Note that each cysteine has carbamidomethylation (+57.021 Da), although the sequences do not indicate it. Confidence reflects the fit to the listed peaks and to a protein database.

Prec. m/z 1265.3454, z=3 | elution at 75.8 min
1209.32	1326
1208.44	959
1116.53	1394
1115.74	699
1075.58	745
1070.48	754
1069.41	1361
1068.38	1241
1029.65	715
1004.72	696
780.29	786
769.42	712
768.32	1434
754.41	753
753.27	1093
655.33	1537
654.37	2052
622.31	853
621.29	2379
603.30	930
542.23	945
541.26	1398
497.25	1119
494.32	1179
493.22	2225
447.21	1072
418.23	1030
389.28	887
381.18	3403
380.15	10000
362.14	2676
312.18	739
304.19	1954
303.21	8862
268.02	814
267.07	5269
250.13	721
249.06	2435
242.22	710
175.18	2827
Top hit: EHLIQFGGGEPVDGKPIAVYGAGTGLGVAHLVHVDKR
Reliability: 90%
Error: +2.1 ppm
Bonds covered: 13 of 36
Neutral mass: 3793.014 Da
Order not fixed by the main ion series: E1-H2, G7-E10, P11-D13, G14-K15, P16-L31, H33-V34
Fragment annotation: 175.18 is y1, 249.06 is b2-18, 267.07 is b2, 303.21 is y2, 362.14 is b3-18, 380.15 is b3, 381.18 is b3 13C, 418.23 is y3, 493.22 is b4, 603.30 is b5-18, 621.29 is b5, 622.31 is b5 13C, 654.37 is y5, 753.27 is y6, 768.32 is b6, 769.42 is b6 13C, 1068.38 is b10, 1115.74 is y22^2, 1208.44 is y24^2

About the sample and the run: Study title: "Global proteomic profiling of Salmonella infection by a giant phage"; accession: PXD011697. This one is from Salmonella phage SPN3US. The sample: material: cells; medium: M9CA medium with glucose. The proteins had been digested by trypsin. The instrument in this experiment was Orbitrap Fusion Lumos. Fragment masses are of low resolution, good to about 0.5 m/z.